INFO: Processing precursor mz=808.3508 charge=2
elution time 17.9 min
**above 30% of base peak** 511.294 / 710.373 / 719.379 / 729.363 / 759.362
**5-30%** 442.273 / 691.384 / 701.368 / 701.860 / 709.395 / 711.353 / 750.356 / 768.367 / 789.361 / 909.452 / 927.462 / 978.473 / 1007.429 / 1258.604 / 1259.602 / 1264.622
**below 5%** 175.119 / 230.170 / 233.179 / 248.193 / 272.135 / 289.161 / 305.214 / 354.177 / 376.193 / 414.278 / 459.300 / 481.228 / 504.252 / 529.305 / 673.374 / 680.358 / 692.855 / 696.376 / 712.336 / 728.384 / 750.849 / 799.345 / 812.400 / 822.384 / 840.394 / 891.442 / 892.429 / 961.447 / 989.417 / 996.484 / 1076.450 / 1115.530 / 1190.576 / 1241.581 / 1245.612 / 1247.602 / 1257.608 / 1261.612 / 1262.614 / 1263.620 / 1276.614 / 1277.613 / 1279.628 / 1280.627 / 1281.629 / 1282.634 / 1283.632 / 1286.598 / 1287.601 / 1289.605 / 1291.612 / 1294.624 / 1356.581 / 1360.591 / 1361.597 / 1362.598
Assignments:
mz,ion
175.119,y(1) +R
289.161,y(2) +N
376.193,y(3) +S
504.252,y(4) +Q
729.363,y(6) +PQ
1007.429,y(8) +PT(ph)
442.273,b(1) +(tmtpro)-H
272.135,y(2)-NH3
711.353,y(6)-H2O
712.336,y(6)-NH3
812.400,y(7)-H3PO4
909.452,y(8)-H3PO4
989.417,y(8)-H2O
1076.450,y(9)-H3PO4
511.294,b(2)-H3PO4
789.361,b(4)-H3PO4
414.278,a(1)
759.362,prec-H3PO4++
799.345,prec-H2O++
354.177,int(PQQ)
305.214,whole tag
Top hit: (tmtpro)-HS(ph)PT(ph)PQQSNR [very high]
Calculated monoisotopic mass: 1614.6877 Da
Mass error: -0.4 ppm
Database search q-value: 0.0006
Order not fixed by the main ion series: P3-T4, P5-Q6

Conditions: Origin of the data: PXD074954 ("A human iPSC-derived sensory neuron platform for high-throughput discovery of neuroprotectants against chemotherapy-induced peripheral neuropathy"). The analysed material came from Homo sapiens. The protein sample was treated with trypsin for digestion. Mass spectrometer: Orbitrap Ascend. Fragmentation method: HCD.